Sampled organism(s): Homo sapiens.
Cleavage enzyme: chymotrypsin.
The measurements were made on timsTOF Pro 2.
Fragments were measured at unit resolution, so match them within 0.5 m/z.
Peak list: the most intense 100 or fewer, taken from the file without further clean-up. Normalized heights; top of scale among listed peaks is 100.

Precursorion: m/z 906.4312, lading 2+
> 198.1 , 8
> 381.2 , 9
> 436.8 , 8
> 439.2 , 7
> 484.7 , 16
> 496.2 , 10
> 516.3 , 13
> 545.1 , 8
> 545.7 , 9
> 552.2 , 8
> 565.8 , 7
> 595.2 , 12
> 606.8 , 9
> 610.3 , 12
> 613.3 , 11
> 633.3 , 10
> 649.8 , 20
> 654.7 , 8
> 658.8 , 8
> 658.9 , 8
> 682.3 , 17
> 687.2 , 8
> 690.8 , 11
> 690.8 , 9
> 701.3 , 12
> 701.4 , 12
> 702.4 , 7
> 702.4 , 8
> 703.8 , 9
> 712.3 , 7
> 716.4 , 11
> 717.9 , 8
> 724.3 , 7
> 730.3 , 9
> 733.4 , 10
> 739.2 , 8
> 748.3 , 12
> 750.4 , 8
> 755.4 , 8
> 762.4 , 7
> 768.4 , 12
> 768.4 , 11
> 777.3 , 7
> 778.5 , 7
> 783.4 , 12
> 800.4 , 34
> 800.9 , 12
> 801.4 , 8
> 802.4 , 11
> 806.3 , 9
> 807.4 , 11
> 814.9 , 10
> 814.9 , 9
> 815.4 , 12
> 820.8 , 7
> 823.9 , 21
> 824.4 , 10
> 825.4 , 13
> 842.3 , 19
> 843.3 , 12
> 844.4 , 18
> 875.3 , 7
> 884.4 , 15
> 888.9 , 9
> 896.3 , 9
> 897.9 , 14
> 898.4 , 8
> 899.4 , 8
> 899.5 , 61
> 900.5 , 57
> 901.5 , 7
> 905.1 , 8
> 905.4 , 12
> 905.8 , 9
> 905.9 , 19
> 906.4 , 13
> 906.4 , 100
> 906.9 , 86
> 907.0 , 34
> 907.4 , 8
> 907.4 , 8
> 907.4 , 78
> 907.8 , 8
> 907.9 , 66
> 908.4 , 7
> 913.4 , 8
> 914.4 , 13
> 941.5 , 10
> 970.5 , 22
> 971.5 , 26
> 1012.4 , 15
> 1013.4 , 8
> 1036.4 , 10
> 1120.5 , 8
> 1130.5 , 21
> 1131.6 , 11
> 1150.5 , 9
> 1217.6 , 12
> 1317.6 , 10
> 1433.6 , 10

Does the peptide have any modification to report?
Yes, it is modified: carbamidomethylation on C10.

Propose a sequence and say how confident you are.
RSINTEVVAC[Carbamidomethyl]SVDSQF (near certain)

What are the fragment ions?
381.2 = y(3), 496.2 = y(4), 595.2 = y(5), 682.3 = y(6), 842.3 = y(7), 913.4 = y(8), 1012.4 = y(9), 701.4 = b(6), 800.4 = b(7), 899.5 = b(8), 970.5 = b(9), 1130.5 = b(10), 1217.6 = b(11), 823.9 = b(15)^2+, 896.3 = y(8)-NH3, 783.4 = b(7)-NH3, 843.3 = y(7) isotope, 1013.4 = y(9) isotope, 1131.6 = b(10) isotope

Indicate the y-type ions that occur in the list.
y3, y4, y5, y6, y7, y8 and y9.